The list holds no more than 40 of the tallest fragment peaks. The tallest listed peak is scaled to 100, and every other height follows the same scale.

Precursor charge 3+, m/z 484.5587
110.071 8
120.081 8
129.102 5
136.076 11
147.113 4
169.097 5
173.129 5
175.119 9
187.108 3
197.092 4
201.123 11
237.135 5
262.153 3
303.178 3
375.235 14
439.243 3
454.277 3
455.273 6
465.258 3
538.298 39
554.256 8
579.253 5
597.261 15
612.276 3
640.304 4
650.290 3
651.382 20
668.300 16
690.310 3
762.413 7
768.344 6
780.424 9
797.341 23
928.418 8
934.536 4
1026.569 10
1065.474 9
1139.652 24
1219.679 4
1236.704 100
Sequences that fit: {"DLSAHGMSVYESR": 0.80, "DLSAHGSMVYESR": 0.05}
Precursor neutral mass: 1450.654 Da
Labelled peaks, assuming the first: 136.076 is immonium Y, 201.123 is a2, 175.119 is y1, 1065.474 is y9, 110.071 is immonium H, 554.256 is y4, 928.418 is y8, 612.276 is y11²⁺, 262.153 is y2

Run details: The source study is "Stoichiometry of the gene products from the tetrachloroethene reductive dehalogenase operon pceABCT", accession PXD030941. Digestion: trypsin. Spectra were acquired on Orbitrap Exploris 480.